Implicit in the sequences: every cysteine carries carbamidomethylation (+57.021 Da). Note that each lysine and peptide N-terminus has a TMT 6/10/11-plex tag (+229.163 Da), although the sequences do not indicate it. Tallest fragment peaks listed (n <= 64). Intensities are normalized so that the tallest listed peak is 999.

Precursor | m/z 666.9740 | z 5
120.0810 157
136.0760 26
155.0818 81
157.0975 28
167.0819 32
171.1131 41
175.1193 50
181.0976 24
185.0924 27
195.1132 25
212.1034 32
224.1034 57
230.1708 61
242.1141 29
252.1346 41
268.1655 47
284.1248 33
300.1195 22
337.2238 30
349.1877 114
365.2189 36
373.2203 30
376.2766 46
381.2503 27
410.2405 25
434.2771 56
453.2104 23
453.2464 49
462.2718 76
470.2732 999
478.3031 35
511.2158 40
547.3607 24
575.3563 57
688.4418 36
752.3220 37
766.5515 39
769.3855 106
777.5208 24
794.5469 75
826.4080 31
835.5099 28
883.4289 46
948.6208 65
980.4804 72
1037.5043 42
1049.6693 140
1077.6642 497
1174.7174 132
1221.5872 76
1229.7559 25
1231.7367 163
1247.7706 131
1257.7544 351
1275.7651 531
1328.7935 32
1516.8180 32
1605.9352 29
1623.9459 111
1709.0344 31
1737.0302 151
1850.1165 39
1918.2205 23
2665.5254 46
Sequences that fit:
#1 VRPVLPGEPTPPPGLLLFPSGPGGPSDPPTR [99%]
Modified residues: only the fixed ones
Molecular formula: C151[13C]4H245N38[15N]O42
Precursor error: -0.1 ppm
Cleavages seen: 17 of 30
Protein match: Kinesin-like protein KIFC1 (KIFC1, Q9BW19)
Residues: 317-347
Residues the ladder does not order: V1-L5, P6-G7, P11-G14, L17-F18, P19-S20, P25-D27, P29-T30
Ions assigned: 470.2732 (y4), 1275.7651 (b10), 1077.6642 (b8), 1257.7544 (b10-H2O), 120.0810 (F immonium), 1737.0302 (b15), 1049.6693 (a8), 1174.7174 (b9), 1247.7706 (a10), 349.1877 (int PPPG), 1623.9459 (b14), 769.3855 (y7), 155.0818 (int PG), 1221.5872 (y13), 462.2718 (int PPPGL), 794.5469 (b5), 980.4804 (y10), 948.6208 (b7), 230.1708 (intact tag), 575.3563 (int PPPGLL), 224.1034 (int PSG-H2O), 175.1193 (y1), 453.2464 (y4-NH3), 268.1655 (int LPG), 883.4289 (y9), 1037.5043 (y11), 171.1131 (int GL), 252.1346 (int PPG), 511.2158 (int PGGPSD), 1850.1165 (b16), 766.5515 (a5), 365.2189 (int PPGL), 478.3031 (int PPGLL), 284.1248 (int PGE), 212.1034 (int GPG), 167.0819 (int PS-H2O), 1709.0344 (a15), 826.4080 (y8), 373.2203 (y3), 1605.9352 (b14-H2O), 242.1141 (int PSG), 157.0975 (int PS-CO), 185.0924 (int PS), 381.2503 (int PGLL), 195.1132 (int PP), 777.5208 (b5-NH3), 453.2104 (int PSGPGG), 300.1195 (int PSD)

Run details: The sample derives from Homo sapiens. Sample details: strain: iPSC line with NKX2-1 GFP and SFTPC tdTomato reporters; material: iPSC-derived alveolar epithelial type 2 cells; genotype: doxycycline-inducible KRAS G12D in AAVS1; extract: whole proteome; tmt mix: doxycycline vs vehicle. Protease: trypsin. The instrument used was Q Exactive HF-X. These are deconvoluted peaks, so an ion of higher charge, the precursor included, can appear at its 1+ m/z.